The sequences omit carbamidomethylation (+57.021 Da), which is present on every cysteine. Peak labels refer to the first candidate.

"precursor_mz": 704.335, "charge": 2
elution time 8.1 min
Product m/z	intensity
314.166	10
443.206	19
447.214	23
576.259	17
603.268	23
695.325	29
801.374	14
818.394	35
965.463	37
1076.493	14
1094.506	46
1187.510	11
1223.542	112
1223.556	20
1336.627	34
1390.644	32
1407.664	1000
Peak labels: none made
Proposed peptides: not identified
Observed mass: 1406.655 Da

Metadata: Protein digestion was performed with trypsin.